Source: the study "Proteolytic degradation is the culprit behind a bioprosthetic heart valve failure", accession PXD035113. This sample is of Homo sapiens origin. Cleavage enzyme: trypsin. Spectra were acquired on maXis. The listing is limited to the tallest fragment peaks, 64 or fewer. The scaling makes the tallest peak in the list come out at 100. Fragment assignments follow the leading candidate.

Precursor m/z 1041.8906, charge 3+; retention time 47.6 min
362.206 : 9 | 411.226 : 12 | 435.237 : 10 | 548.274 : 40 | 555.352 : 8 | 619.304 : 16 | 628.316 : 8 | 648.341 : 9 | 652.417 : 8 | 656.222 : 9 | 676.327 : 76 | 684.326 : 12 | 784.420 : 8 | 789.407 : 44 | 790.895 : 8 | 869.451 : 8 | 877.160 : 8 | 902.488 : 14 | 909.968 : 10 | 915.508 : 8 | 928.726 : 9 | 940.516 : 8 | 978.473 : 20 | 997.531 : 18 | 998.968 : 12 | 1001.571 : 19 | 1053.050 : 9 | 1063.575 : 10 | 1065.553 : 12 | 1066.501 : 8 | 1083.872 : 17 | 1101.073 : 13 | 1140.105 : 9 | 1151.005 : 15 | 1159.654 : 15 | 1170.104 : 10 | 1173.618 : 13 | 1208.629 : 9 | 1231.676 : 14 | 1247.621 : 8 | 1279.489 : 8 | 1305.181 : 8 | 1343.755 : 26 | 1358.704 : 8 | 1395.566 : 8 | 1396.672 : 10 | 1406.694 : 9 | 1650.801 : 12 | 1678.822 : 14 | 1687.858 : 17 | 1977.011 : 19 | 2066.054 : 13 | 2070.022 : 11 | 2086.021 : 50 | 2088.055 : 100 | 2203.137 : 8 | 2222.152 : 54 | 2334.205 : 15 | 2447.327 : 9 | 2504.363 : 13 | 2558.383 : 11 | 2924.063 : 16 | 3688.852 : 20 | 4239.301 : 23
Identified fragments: 362.206 -> y3 +NTK, 548.274 -> y5 +GE, 619.304 -> y6 +A, 676.327 -> y7 +G, 789.407 -> y8 +L, 902.488 -> y9 +L, 1001.571 -> y10 +V, 1343.755 -> y13 +LTQ, 1305.181 -> y25^2, 978.473 -> b8, 1396.672 -> b12, 790.895 -> b14^2 +IA, 2222.152 -> b20, 1173.618 -> y23-H2O^2, 1650.801 -> b15-NH3, 1977.011 -> b18-H2O, 1053.050 -> b19-H2O^2, 2558.383 -> b24-H2O
Peptide candidates:
1) (cam)-KVETNMAFSPFSIASLLTQVLLGAGENTK 20%
2) K(cam)VETNMAFSPFSIASLLTQVLLGAGENTK 10%
3) KVE(cam)TNMAFSPFSIASLLTQVLLGAGENTK 5%
The peaks do not settle the modification site.
Precursor neutral mass: 3122.650 Da